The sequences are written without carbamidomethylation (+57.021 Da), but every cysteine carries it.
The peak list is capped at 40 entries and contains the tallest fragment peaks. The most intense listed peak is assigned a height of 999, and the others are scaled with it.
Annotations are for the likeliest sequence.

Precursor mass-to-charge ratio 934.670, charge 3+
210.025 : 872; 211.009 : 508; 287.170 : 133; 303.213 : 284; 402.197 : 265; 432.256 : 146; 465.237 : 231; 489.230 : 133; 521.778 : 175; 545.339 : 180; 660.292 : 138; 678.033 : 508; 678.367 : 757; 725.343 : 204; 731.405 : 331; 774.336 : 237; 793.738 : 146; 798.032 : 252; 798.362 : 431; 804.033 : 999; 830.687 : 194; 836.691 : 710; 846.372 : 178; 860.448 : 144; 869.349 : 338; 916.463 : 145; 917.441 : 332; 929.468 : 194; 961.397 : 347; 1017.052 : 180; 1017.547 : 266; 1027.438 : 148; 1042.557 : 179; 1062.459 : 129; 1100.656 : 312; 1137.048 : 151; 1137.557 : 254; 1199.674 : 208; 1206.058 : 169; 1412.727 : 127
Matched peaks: {"b3": 287.170, "y2": 303.213, "b4": 402.197, "y3": 432.256, "y8-H3PO4++": 465.237, "b5": 489.230, "y9-H3PO4++": 521.778, "y4": 545.339, "b7": 660.292, "y6": 731.405, "b8": 846.372, "y7": 860.448, "y8-H3PO4": 929.468, "b9": 961.397, "y8": 1027.438, "y9-H3PO4": 1042.557}
ID: TGKDSGNWDT[+79.9663]S[+79.9663]GS[+79.9663]ELS[+79.9663]EGELEKR [0.99]
Modifications: phosphorylation on T10, phosphorylation on S11, phosphorylation on S13 and phosphorylation on S16
Matched intensity: 28%
Cleavages seen: 12 of 22
Protein: Pre-mRNA-processing factor 40 homolog A (Prpf40a, Q9R1C7)
Position in protein: 919-941
Observed mass: 2800.988 Da

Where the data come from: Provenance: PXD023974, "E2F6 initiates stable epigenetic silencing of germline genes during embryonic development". Sample: Mus musculus. Experimental condition: strain: E14TG2a embryonic stem cells; material: nuclear extract; genotype: 3xHA-E2F6 expressing; treatment: anti-HA immunoprecipitation. Measurements were performed with Q Exactive Plus as the instrument.